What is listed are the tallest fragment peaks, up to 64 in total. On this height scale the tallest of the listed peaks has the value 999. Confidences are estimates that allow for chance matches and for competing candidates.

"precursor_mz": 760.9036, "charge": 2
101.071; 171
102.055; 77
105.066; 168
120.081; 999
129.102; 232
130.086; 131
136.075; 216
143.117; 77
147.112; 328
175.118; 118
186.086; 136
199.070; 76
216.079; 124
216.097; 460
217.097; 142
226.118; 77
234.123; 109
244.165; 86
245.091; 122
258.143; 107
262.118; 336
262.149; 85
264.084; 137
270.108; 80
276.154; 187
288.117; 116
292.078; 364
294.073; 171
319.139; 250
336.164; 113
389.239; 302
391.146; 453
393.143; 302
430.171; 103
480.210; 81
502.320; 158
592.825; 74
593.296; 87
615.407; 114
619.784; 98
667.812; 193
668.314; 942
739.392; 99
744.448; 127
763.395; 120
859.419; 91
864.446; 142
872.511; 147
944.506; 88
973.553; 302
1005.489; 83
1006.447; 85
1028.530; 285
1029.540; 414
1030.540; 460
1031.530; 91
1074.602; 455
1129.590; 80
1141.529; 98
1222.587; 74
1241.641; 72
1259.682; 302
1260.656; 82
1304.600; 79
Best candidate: FNGQTTQELILEK
Estimated probability: 0.99
Modifications: none
Elemental formula: C67H109N17O23
Theoretical neutral mass: 1519.7882 Da
Precursor mass error: +2.9 ppm
Explained intensity: 41%
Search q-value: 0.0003
From protein: SOUL heme-binding protein (AXG93_411s1090, A0A176VGZ4)
Residues: 344-356
Protein's organism: Marchantia polymorpha
Neutral mass: 1519.793 Da
Residues the ladder does not order: F1-N2
Assignments:
101.071; 171 Imm-Q
102.055; 77 Imm-E
105.066; 168 ?
120.081; 999 Imm-F
129.102; 232 y_1-H2O
130.086; 131 y_1-NH3
136.075; 216 ?
143.117; 77 ?
147.112; 328 y_1
175.118; 118 ?
186.086; 136 ?
199.070; 76 ?
216.079; 124 ?
216.097; 460 ?
217.097; 142 ?
226.118; 77 ?
234.123; 109 a_2
244.165; 86 ?
245.091; 122 b_2-NH3
258.143; 107 y_2-H2O
262.118; 336 b_2
262.149; 85 ?
264.084; 137 ?
270.108; 80 ?
276.154; 187 y_2
288.117; 116 ?
292.078; 364 ?
294.073; 171 ?
319.139; 250 b_3
336.164; 113 ?
389.239; 302 y_3
391.146; 453 ?
393.143; 302 ?
430.171; 103 b_4-NH3
480.210; 81 ?
502.320; 158 y_4
592.825; 74 y_10-H2O++
593.296; 87 ?
615.407; 114 y_5
619.784; 98 ?
667.812; 193 ?
668.314; 942 ?
739.392; 99 ?
744.448; 127 y_6
763.395; 120 ?
859.419; 91 ?
864.446; 142 ?
872.511; 147 y_7
944.506; 88 ?
973.553; 302 y_8
1005.489; 83 ?
1006.447; 85 ?
1028.530; 285 ?
1029.540; 414 ?
1030.540; 460 ?
1031.530; 91 ?
1074.602; 455 y_9
1129.590; 80 ?
1141.529; 98 ?
1222.587; 74 ?
1241.641; 72 ?
1259.682; 302 y_11
1260.656; 82 ?
1304.600; 79 ?

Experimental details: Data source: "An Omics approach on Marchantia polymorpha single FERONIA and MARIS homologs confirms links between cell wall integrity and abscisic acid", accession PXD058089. This sample is of Marchantia polymorpha origin. The sample: run type: fraction series; material: thallus with rhizoids; pooled conditions: Tak-1, Tak-2, Mpfer-1, Mpmri-1; extract: strong cation exchange fractionation; fraction: SCX fraction 5. The proteins were cleaved with trypsin. The measurements used Q Exactive Plus as the mass spectrometer and HCD for fragmentation.